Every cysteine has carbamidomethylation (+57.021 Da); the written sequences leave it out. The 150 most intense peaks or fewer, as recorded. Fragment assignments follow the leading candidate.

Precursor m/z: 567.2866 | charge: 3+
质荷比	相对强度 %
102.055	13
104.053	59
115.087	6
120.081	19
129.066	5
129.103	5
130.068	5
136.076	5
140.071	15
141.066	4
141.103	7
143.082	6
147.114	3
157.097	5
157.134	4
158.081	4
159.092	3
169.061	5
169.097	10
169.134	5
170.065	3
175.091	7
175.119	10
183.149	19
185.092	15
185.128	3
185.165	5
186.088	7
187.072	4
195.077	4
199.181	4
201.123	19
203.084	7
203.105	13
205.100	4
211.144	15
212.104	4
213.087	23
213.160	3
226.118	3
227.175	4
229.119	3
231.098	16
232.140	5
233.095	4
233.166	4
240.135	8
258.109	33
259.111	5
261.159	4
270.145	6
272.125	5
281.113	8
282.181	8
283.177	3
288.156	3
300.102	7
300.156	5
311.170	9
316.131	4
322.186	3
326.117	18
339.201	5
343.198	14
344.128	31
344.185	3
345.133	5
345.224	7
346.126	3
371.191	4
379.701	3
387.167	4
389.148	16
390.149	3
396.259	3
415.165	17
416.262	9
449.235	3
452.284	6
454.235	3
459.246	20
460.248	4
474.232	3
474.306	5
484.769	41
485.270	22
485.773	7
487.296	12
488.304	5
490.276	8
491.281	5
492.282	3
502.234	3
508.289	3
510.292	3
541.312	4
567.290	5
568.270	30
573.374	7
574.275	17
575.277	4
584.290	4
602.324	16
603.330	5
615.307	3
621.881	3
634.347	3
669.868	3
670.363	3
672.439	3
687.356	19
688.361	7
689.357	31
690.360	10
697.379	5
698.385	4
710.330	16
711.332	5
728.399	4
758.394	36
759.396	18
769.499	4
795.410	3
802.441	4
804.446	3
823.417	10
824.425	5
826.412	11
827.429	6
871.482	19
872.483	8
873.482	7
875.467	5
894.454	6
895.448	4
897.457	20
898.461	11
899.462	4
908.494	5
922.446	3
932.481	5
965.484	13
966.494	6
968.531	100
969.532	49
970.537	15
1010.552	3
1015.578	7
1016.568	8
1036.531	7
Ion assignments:
  102.055 a1
  104.053 immonium M
  115.087 internal AA-CO
  120.081 immonium F
  143.082 internal AA
  157.134 internal LA-CO
  175.091 internal MA-CO
  175.119 y1
  183.149 internal IP-CO
  185.128 internal LA
  187.072 internal AD
  201.123 internal DI-CO
  203.084 internal MA
  203.105 a2
  205.100 internal TM-CO
  211.144 internal IP
  213.087 b2-H2O
  229.119 internal DI
  231.098 b2
  233.095 internal TM
  258.109 internal AAD
  259.111 internal AAD 13C
  282.181 internal PLA
  300.156 internal ADI
  322.186 y2
  344.128 b3-H2O
  344.185 y5(2+)
  345.133 b3-H2O 13C
  371.191 y6-NH3(2+)
  379.701 y6(2+)
  389.148 internal MAAD
  390.149 internal MAAD 13C
  415.165 b4-H2O
  459.246 y3
  460.248 y3 13C
  484.769 y8(2+)
  485.270 y8(2+) 13C
  485.773 y8(2+) 13C2
  510.292 internal PLAID
  541.312 y9(2+)
  567.290 p(3+)
  574.275 y4
  575.277 y4 13C
  634.347 y11(2+)
  669.868 y12(2+)
  670.363 y12(2+) 13C
  687.356 y5
  688.361 y5 13C
  758.394 y6
  759.396 y6 13C
  871.482 y7
  872.483 y7 13C
  968.531 y8
  969.532 y8 13C
  970.537 y8 13C2
Putative IDs:
1) ETMAADIPLAIDHFR, 0.99
Mass error: -1.2 ppm | Bond coverage: 12 of 14 | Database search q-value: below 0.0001 | Measured neutral mass: 1698.838 Da
Another precursor seems to contribute: RPGWSLEALSDAALGR/3 at m/z 566.96, with y2 232.140, y3 345.224, y4 416.262, y5 487.296, b5 584.290, y6 602.324, y7 689.357, b6 697.379, y8 802.441, y9 873.482, b8 897.457

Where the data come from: Enzymatic digestion was performed using trypsin. Acquisition: HCD on Orbitrap Exploris 480.